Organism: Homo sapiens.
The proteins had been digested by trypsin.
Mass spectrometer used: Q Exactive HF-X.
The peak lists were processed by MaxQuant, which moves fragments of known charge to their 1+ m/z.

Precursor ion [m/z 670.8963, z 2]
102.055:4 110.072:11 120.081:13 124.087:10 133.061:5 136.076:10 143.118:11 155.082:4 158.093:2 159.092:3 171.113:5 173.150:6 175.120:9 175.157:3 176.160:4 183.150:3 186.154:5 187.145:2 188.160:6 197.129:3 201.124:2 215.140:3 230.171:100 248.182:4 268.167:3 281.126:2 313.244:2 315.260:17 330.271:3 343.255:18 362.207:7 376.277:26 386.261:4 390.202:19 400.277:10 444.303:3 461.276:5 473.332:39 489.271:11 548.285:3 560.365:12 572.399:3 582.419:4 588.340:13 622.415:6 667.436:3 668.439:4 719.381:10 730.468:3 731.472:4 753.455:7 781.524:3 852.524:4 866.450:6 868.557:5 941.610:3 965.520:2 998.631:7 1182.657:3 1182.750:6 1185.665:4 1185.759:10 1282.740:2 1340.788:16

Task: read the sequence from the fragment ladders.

The precursor is at m/z 670.8963, its charge is 2+, and its neutral mass is 1339.778 Da.

From the C-terminus, the y series, with water plus one proton (19.018) as its origin:
y1 376.277: +357.259 = K(+229.16)
y3 622.415: +246.138 = a gap, perhaps F + V
y4 753.455: +131.040 = M
y5 852.524: +99.069 = V
Gap from the last y ion to MH+: 488.26 = a gap, perhaps C(+57.02) + V, or M + Q, after taking off the terminal +229.16

From the N-terminus, the b series, with one proton (1.007) as its origin:
b1 390.202: +389.195 = C(+57.02) with the terminal +229.16
b2 489.271: +99.069 = V
b3 588.340: +99.069 = V
b4 719.381: +131.041 = M
b5 866.450: +147.069 = F
b6 965.520: +99.070 = V
Between the last b ion and the whole peptide (MH+ - H2O): 357.25 = K(+229.16)

The match is [+229.1629]-C[+57.0215]VVMFVK[+229.1629] (calculated mass 1339.776 Da).

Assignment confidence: very high, 99%
Peak annotations: {"376.277": "y1 +K[+229.1629]", "622.415": "y3 +FV", "753.455": "y4 +M", "852.524": "y5 +V", "390.202": "b1 +[+229.1629]-C[+57.0215]", "489.271": "b2 +V", "588.340": "b3 +V", "719.381": "b4 +M", "866.450": "b5 +F", "965.520": "b6 +V", "362.207": "a1", "461.276": "a2", "1340.788": "precursor", "120.081": "Imm-F", "230.171": "whole tag"}